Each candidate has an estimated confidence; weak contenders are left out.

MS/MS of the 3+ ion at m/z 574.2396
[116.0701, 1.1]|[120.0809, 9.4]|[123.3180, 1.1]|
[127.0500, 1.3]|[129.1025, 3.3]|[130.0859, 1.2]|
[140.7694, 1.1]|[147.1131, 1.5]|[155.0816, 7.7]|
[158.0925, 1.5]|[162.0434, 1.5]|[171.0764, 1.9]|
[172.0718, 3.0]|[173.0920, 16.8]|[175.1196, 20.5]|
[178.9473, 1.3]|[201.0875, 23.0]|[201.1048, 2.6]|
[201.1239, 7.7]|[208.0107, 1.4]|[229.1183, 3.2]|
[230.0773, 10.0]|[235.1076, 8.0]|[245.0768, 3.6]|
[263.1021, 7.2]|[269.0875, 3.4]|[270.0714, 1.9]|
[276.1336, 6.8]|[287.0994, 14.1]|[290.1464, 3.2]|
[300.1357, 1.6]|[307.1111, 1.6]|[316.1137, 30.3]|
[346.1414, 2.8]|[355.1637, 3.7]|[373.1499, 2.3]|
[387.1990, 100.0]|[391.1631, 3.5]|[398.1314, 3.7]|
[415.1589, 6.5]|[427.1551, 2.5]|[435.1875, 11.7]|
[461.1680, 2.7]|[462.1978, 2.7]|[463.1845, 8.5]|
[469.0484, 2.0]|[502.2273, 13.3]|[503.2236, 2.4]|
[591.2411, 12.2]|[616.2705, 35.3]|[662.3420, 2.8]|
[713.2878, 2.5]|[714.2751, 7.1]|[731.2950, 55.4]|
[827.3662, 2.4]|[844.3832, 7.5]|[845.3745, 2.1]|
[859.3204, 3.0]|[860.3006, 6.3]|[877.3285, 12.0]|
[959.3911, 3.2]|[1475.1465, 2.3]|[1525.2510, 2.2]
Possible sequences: {"AEDFQGNDLDNDPN[+0.9840]R": "firm, 99%"}
Modified residues: deamidation on N14; Molecular formula: C69H101N21O31; Monoisotopic mass: 1719.6972 Da; Mass error: -0.2 ppm; Intensity explained: 86%; Species: Homo sapiens; Precursor neutral mass: 1719.697 Da
Peak annotations: y1 = 175.1196, y2 = 290.1464, y3 = 387.1990, y4 = 502.2273, y5 = 616.2705, y6 = 731.2950, y7 = 844.3832, b2 = 201.0875, b3 = 316.1137, b4 = 463.1845, b5 = 591.2411, b8 = 877.3285, y1-NH3 = 158.0925, y6-H2O = 713.2878, y6-NH3 = 714.2751, b8-H2O = 859.3204, b8-NH3 = 860.3006, a2 = 173.0920, a4 = 435.1875, GN internal = 172.0718, DL-CO internal = 201.1239, DL internal = 229.1183, ND internal = 230.0773, DF-CO internal = 235.1076, ED internal = 245.0768, DF internal = 263.1021, FQ internal = 276.1336, GND internal = 287.0994, DFQ internal = 391.1631, QGND internal = 415.1589, immonium F = 120.0809

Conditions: The sample was obtained from Homo sapiens. Proteolysis was carried out with trypsin. Which fragmentation method? HCD.